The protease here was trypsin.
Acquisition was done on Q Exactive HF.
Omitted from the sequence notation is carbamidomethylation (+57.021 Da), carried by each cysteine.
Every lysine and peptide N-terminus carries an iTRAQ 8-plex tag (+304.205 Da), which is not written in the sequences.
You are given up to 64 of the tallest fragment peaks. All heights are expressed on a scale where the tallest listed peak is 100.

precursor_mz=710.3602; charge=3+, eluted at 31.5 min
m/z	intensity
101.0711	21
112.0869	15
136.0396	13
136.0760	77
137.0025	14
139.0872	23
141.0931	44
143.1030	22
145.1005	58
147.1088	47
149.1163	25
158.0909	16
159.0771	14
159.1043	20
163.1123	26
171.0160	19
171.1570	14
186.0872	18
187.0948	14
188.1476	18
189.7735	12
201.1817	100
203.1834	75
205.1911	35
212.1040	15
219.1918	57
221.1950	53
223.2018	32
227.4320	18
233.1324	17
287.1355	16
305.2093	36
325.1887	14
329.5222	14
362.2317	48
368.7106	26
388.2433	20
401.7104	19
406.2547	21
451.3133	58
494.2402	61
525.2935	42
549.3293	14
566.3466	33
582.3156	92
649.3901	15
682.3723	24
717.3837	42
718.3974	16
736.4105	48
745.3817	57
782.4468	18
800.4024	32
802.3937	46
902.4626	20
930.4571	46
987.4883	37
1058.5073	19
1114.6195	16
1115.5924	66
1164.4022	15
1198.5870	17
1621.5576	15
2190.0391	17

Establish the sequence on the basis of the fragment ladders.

For the precursor at m/z 710.3602 in charge state 3+, the neutral mass is 2128.059 Da.

For the y series, read from the C-terminus and start from water plus a proton (19.018):
y1 451.3133: +432.2955 = K(+304.21)
y2 566.3466: +115.0333 = D
y4 800.4024: +234.0558 = perhaps M(+15.99) + S (order unknown)
The whole peptide (MH+) lies 1328.66 above the last y ion, matching a gap (residues unknown)

b series read N-terminus first; origin at a proton (1.007):
b1 362.2317: +361.2244 = G with the terminal +304.21
b2 525.2935: +163.0618 = Y
b3 582.3156: +57.0221 = G
b4 745.3817: +163.0661 = Y
b5 802.3937: +57.0120 = G
b6 930.4571: +128.0634 = Q
b7 987.4883: +57.0312 = G
b8 1058.5073: +71.0190 = A

Given the precursor mass, the b ion at 1058.5073 and the y ion at 800.4024 break bonds that are 271.16 apart: a gap (residues unknown)

That gives GYGYGQGA(271.16 Da)(234.0558 Da)DK; these steps do not settle the rest.

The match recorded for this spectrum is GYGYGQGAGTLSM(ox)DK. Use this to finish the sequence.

Gap 271.16 -> GTL (271.153)
Gap 234.0558 -> SM(ox) (234.067)
Its calculated mass is 2128.072 Da, and the precursor gives 2128.059.

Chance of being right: 0.99
Fragment annotation: y1 at 451.3133; y2 at 566.3466; y4 at 800.4024; b1 at 362.2317; b2 at 525.2935; b3 at 582.3156; b4 at 745.3817; b5 at 802.3937; b6 at 930.4571; b7 at 987.4883; b8 at 1058.5073; y2-NH3 at 549.3293; y4-CH4SO at 736.4105; b10-H2O at 1198.5870; a4 at 717.3837; a6 at 902.4626; int(GAG) at 186.0872; int(GAGT) at 287.1355; imm(Q) at 101.0711; imm(Y) at 136.0760; intact tag at 305.2093